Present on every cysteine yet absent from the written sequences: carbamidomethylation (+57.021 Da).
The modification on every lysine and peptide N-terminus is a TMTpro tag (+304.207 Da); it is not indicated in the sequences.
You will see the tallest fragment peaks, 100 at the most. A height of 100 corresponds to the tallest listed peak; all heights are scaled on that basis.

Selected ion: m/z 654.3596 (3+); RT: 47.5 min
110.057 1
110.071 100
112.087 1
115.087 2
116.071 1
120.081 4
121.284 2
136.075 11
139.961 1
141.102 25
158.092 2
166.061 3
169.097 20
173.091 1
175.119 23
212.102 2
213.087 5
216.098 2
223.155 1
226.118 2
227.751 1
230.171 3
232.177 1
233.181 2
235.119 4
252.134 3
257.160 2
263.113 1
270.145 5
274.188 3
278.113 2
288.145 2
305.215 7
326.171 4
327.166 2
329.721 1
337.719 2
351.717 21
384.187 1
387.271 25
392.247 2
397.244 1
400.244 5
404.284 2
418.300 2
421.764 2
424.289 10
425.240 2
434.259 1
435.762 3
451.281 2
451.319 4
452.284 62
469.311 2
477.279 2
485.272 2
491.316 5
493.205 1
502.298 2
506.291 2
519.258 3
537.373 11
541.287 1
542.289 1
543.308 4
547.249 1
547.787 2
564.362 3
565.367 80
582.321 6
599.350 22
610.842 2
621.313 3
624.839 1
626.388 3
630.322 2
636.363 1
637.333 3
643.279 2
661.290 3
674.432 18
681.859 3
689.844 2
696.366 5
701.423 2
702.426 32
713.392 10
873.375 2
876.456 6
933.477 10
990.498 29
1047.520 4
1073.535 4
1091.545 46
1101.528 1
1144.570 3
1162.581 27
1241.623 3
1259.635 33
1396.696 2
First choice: FIHPATGGYNPDLVR
Certainty: 99%
PTMs: only the fixed ones
Formula: C84[13C]7H138N22[15N]2O24
Calculated monoisotopic mass: 1960.0491 Da
Precursor mass error: +4.0 ppm
Bonds covered: 14 of 14
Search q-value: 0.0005
Species: Homo sapiens
Specificity: one end was not made by the enzyme
Fragment assignments: 110.071 -> imm. H | 112.087 -> imm. R-NH3 | 120.081 -> imm. F | 136.075 -> imm. Y | 141.102 -> internal-PA-CO | 158.092 -> y1-NH3 | 169.097 -> internal-PA | 173.091 -> internal-AT | 175.119 -> y1 | 212.102 -> internal-NP | 213.087 -> internal-PD | 216.098 -> internal-TGG | 235.119 -> internal-HP | 252.134 -> internal-PAT-H2O | 257.160 -> y2-NH3 | 270.145 -> internal-PAT | 274.188 -> y2 | 278.113 -> internal-YN | 305.215 -> intact tag | 326.171 -> internal-PDL | 327.166 -> internal-PATG | 351.717 -> b3²⁺ | 384.187 -> internal-PATGG | 387.271 -> y3 | 400.244 -> b4²⁺ | 424.289 -> a1 | 425.240 -> internal-PDLV | 435.762 -> b5²⁺ | 452.284 -> b1 | 477.279 -> b6-H2O²⁺ | 485.272 -> y4-NH3 | 502.298 -> y4 | 537.373 -> a2 | 543.308 -> b8²⁺ | 547.249 -> internal-PATGGY | 565.367 -> b2 | 582.321 -> y5-NH3 | 599.350 -> y5 | 621.313 -> y12-H2O²⁺ | 624.839 -> b9²⁺ | 630.322 -> y12²⁺ | 674.432 -> a3 | 681.859 -> b10²⁺ | 689.844 -> y13-H2O²⁺ | 696.366 -> y6-NH3 | 702.426 -> b3 | 713.392 -> y6 | 876.456 -> y7 | 933.477 -> y8 | 990.498 -> y9 | 1073.535 -> y10-H2O | 1091.545 -> y10 | 1144.570 -> y11-H2O | 1162.581 -> y11 | 1241.623 -> y12-H2O | 1259.635 -> y12 | 1396.696 -> y13

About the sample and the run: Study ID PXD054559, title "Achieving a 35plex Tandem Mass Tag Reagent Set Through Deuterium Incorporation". Derived from Homo sapiens. Sample details: material: cells. The enzyme used for digestion was trypsin. Ions fragmented via HCD.